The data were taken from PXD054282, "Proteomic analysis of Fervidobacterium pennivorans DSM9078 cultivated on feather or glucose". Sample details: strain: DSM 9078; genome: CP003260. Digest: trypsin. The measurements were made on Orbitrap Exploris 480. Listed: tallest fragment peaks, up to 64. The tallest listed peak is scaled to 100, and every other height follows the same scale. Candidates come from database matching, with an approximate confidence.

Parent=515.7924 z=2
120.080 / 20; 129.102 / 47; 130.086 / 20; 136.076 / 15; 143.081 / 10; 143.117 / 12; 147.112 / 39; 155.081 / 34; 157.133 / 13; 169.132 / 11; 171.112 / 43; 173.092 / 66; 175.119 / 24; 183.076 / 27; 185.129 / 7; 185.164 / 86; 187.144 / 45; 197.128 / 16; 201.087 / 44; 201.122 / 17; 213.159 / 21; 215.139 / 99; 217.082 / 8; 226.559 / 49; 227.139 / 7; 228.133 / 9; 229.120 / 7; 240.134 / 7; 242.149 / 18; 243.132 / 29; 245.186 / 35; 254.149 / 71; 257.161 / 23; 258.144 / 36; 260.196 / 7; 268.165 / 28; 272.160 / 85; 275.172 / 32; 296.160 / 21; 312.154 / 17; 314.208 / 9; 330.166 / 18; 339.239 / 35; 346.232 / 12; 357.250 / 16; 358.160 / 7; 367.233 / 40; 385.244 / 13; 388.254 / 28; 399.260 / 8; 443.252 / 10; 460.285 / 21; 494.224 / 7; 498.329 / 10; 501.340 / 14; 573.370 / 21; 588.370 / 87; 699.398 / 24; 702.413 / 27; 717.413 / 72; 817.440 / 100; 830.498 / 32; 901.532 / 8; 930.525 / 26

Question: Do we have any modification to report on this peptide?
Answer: No, there is none to report.

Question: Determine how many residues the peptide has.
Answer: The peptide is 9 residues long.

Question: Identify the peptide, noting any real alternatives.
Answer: EALESLLQK
ID confidence: near certain, 99%

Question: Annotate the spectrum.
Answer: 129.102: y1-H2O, 130.086: y1-NH3, 147.112: y1, 173.092: a2, 183.076: b2-H2O, 201.087: b2, 257.161: y2-H2O, 258.144: y2-NH3, 275.172: y2, 296.160: b3-H2O, 312.154: LES-H2O internal, 314.208: SLL internal, 330.166: LES internal, 388.254: y3, 443.252: LESL internal, 501.340: y4, 588.370: y5, 699.398: y6-H2O, 717.413: y6, 830.498: y7, 901.532: y8